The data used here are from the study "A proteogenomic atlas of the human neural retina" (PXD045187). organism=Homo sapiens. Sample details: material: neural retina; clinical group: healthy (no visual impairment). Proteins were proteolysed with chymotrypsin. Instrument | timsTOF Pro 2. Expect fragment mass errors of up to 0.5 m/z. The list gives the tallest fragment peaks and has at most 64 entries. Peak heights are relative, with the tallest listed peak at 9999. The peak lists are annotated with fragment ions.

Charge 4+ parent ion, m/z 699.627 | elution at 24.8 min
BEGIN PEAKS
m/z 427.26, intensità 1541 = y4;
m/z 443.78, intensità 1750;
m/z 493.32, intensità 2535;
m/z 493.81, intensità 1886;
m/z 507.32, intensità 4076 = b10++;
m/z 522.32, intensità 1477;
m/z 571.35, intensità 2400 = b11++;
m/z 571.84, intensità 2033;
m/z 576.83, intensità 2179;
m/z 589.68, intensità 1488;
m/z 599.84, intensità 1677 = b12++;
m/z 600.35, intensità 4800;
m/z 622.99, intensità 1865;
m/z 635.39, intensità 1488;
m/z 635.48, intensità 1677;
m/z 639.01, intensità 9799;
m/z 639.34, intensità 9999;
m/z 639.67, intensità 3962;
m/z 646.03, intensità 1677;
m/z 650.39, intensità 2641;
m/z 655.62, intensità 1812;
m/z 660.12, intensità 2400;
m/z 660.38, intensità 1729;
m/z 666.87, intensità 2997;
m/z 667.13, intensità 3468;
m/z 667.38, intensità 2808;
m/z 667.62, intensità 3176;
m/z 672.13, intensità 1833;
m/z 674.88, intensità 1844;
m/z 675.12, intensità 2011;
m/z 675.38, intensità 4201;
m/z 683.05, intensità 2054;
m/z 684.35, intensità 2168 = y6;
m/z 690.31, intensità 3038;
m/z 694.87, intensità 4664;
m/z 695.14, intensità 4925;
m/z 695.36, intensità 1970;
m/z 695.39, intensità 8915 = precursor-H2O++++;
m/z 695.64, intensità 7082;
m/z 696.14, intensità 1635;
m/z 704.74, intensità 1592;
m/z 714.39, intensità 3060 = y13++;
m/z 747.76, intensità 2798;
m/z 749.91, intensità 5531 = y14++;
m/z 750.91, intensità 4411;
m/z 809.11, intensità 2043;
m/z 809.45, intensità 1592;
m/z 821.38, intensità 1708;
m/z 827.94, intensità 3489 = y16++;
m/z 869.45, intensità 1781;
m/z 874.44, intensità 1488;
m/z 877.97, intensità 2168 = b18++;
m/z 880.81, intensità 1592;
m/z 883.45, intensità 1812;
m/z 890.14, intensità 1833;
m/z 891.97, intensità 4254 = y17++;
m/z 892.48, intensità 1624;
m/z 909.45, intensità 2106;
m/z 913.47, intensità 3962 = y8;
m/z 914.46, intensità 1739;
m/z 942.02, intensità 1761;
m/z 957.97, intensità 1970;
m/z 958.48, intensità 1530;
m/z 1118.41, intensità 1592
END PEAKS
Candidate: VGSKTREGVVQGVASVAEKTKEQASHL
Reliability: almost certain
Runners-up: none
PTMs: none; Molecular formula: C118H203N37O41; Intensity explained: 24%; Cleavages seen: 9 of 26; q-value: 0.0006; Protein: Beta-synuclein (SNCB, Q16143); Residues: 40-66; Taxon: Homo sapiens; Neutral mass: 2794.479 Da; Residues whose order the peaks leave open: V1-V10, S15-E18, T20-K21, E22-Q23, A24-L27